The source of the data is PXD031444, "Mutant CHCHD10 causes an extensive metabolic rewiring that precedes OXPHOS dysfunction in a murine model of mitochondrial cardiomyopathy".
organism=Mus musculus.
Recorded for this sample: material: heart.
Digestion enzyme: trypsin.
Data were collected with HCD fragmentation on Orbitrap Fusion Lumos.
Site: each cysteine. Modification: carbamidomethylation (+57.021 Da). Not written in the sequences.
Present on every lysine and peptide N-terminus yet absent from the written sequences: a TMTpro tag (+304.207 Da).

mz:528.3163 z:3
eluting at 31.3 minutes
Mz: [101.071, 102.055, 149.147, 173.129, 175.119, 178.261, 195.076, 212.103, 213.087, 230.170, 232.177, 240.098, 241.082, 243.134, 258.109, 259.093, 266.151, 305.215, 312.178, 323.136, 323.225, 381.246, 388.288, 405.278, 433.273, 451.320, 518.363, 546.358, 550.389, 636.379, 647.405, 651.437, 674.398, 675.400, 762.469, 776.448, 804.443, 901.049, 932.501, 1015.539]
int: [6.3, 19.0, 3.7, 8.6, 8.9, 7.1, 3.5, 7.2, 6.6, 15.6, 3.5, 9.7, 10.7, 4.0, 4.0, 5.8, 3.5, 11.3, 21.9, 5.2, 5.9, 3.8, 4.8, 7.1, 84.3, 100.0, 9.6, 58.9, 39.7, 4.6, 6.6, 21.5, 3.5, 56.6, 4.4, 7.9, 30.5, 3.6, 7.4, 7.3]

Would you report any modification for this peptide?
None to report.

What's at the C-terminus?
Lysine, i.e. K.

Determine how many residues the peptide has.
8 residues in total.

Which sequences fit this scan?
QIEEQTVK (prob. 99%)

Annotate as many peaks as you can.
101.071,Imm-Q
102.055,Imm-E
240.098,int(EQ-H2O)
241.082,int(EE-H2O)
243.134,int(IE)
258.109,int(EQ)
259.093,int(EE)
305.215,tag ion
381.246,y4-H2O(2+)
405.278,a1
433.273,b1
451.320,y1
518.363,a2
546.358,b2
550.389,y2
647.405,a3
651.437,y3
675.400,b3
762.469,y4-NH3
776.448,a4
804.443,b4
932.501,b5
1015.539,b6-H2O

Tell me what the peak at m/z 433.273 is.
m/z 433.273 corresponds to b1, i.e. the first residue (Q), charge 1+.

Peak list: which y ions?
y1, y2 and y3.

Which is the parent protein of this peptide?
Radixin (Rdx, P26043), residues 353 to 360.

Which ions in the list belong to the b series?
b1, b2, b3, b4 and b5.